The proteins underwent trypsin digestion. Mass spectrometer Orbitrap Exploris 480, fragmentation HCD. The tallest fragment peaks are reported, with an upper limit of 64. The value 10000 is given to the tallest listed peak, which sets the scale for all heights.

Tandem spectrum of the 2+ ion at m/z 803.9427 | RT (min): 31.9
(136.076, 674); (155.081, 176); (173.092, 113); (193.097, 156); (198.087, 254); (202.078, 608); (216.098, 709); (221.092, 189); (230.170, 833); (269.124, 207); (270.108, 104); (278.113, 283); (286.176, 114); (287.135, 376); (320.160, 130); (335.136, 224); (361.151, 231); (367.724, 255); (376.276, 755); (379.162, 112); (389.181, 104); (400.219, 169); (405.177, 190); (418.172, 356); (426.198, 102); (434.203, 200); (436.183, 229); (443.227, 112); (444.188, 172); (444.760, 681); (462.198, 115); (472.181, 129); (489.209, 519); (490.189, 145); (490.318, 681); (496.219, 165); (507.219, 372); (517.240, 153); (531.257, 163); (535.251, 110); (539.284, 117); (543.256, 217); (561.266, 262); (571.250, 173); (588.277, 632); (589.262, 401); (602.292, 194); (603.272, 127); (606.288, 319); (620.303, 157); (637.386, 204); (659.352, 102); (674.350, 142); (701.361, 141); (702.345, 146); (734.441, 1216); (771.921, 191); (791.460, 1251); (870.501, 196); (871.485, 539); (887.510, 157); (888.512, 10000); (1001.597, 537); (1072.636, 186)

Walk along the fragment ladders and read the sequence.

The neutral mass of the precursor (m/z 803.9427, 2+) is 1605.871 Da.

y ladder (C-terminus first), start = water + proton (19.018):
y1 376.276: +357.258 = K(+229.16)
y2 490.318: +114.042 = N
y3 637.386: +147.068 = F
y4 734.441: +97.055 = P
y5 791.460: +57.019 = G
y6 888.512: +97.052 = P
y7 1001.597: +113.085 = L/I
y8 1072.636: +71.039 = A
From the last y ion to the intact peptide (MH+): 534.24 = a gap, left open

The b ladder begins at 1.007 (a proton) and is read from the N-terminus:
b(n) 320.160: +319.153 = maybe R + Y; order not shown
b(n) 434.203: +114.043 = N
b(n) 535.251: +101.048 = T
b(n) 606.288: +71.037 = A

Result: <gap 319.153>NTALPGPFNK(+229.16), incomplete where a mass is shown. L is written for L/I.

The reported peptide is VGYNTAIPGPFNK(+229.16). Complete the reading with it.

- VGY: calculated 319.153, observed 319.153
Peptide mass: 1605.872 Da (calculated).

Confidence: 99%
Peaks accounted for:
m/z 888.512: y(6)
m/z 791.460: y(5)
m/z 734.441: y(4)
m/z 230.170: tag ion
m/z 376.276: y(1)
m/z 216.098: int. NT
m/z 444.760: y(6)++
m/z 490.318: y(2)
m/z 136.076: imm. Y
m/z 588.277: b(6)-H2O
m/z 871.485: y(6)-NH3
m/z 1001.597: y(7)
m/z 589.262: b(6)-NH3
m/z 287.135: int. NTA
m/z 606.288: b(6)
m/z 278.113: int. YN
m/z 198.087: int. NT-H2O
m/z 361.151: int. YNT-H2O
m/z 436.183: int. GYNT
m/z 335.136: int. GYN
m/z 269.124: int. NTA-H2O
m/z 637.386: y(3)
m/z 434.203: b(4)
m/z 221.092: int. GY
m/z 1072.636: y(8)
m/z 155.081: int. PG
m/z 400.219: int. NTAI
m/z 193.097: int. GY-CO
m/z 517.240: b(5)-H2O
m/z 702.345: b(7)-NH3
m/z 701.361: b(7)-H2O
m/z 320.160: b(3)
m/z 286.176: int. TAI
m/z 173.092: int. TA
m/z 379.162: int. YNT
m/z 535.251: b(5)